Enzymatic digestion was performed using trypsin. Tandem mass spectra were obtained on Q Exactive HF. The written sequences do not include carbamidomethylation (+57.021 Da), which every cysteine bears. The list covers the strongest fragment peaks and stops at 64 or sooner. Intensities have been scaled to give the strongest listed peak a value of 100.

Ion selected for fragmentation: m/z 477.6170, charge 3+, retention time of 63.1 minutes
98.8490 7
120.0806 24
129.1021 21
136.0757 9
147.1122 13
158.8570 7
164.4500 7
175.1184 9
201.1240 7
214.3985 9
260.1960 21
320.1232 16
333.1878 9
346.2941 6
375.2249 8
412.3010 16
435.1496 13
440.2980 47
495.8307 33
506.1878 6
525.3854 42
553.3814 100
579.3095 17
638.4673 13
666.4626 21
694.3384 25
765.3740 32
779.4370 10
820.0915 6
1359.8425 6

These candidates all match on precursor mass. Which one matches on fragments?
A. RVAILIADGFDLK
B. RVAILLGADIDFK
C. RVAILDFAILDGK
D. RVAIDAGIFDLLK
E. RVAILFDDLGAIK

A: RVAILIADGFDLK. Match counts for b and y ions: 9 for A, 5 for B, 3 for C, 3 for D and 4 for E.

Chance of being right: 99%
Peak labels: 120.0806: b2-NH3(2+) | 129.1021: y1-H2O | 147.1122: y1 | 260.1960: y2 | 320.1232: int(DGF) | 375.2249: y3 | 412.3010: a4 | 435.1496: int(DGFD) | 440.2980: b4 | 525.3854: a5 | 553.3814: b5 | 579.3095: y5 | 638.4673: a6 | 666.4626: b6 | 694.3384: y6 | 765.3740: y7